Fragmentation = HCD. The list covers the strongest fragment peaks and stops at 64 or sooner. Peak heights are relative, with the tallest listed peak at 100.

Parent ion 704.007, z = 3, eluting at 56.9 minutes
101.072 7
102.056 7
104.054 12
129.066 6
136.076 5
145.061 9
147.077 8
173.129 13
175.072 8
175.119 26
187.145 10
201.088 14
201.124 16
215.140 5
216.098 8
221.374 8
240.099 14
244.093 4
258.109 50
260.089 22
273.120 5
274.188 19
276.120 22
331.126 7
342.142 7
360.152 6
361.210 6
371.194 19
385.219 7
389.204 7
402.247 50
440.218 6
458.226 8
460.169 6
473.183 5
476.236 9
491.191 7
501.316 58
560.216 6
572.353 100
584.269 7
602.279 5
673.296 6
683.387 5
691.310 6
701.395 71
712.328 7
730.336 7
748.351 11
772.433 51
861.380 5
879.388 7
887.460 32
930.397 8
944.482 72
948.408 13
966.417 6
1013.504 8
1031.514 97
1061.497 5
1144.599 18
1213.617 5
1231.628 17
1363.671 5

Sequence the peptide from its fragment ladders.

With m/z 704.007 and charge 3+, the precursor has a neutral mass of 2108.999 Da.

y-ion series, C-terminus onward, starting at 19.018 (water plus a proton):
y1 175.119: +156.101 = R
y2 274.188: +99.069 = V
y3 402.247: +128.059 = Q
y4 501.316: +99.069 = V
y5 572.353: +71.037 = A
y6 701.395: +129.042 = E
y7 772.433: +71.038 = A
y8 887.460: +115.027 = D
y9 944.482: +57.022 = G
y10 1031.514: +87.032 = S
y11 1144.599: +113.085 = L/I
y12 1231.628: +87.029 = S
Gap from the last y ion to MH+: 878.38 = an unresolved gap

Beginning at a proton (1.007), read the b ions from the N-terminus:
b2 175.072: +174.065 = a gap consistent with S + S
b3 276.120: +101.048 = T
b4 389.204: +113.084 = L/I
b5 476.236: +87.032 = S
b ion 748.351: +272.115 = an unresolved gap
b ion 879.388: +131.037 = M
b ion 966.417: +87.029 = S

The steps fix [174.065 Da]TLS[272.115 Da]MSLSGDAEAVQVR, where a mass stands for residues that they leave open. Each L may be isoleucine.

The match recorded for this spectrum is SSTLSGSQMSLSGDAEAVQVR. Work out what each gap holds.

174.065: SS, 174.064 by calculation
272.115: GSQ, 272.112 by calculation
Total: 2109.001 Da calculated, 2108.999 Da from the precursor.

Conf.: 99%
Assigned peaks: {"175.119": "y1", "274.188": "y2", "402.247": "y3", "501.316": "y4", "572.353": "y5", "701.395": "y6", "772.433": "y7", "887.460": "y8", "944.482": "y9", "1031.514": "y10", "1144.599": "y11", "1231.628": "y12", "175.072": "b2", "276.120": "b3", "389.204": "b4", "476.236": "b5", "748.351": "b8", "879.388": "b9", "966.417": "b10", "385.219": "y3-NH3", "683.387": "y6-H2O", "1013.504": "y10-H2O", "1213.617": "y12-H2O", "258.109": "b3-H2O", "371.194": "b4-H2O", "458.226": "b5-H2O", "602.279": "b7-H2O", "730.336": "b8-H2O", "861.380": "b9-H2O", "948.408": "b10-H2O", "1061.497": "b11-H2O", "147.077": "a2", "361.210": "a4", "145.061": "internal SG", "173.129": "internal LS-CO", "187.145": "internal TL-CO", "201.088": "internal AE", "201.124": "internal LS", "215.140": "internal TL", "216.098": "internal SQ", "244.093": "internal GDA", "260.089": "internal SGD", "273.120": "internal GSQ", "331.126": "internal SGDA", "360.152": "internal SGSQ", "101.072": "immonium Q", "102.056": "immonium E", "104.054": "immonium M"}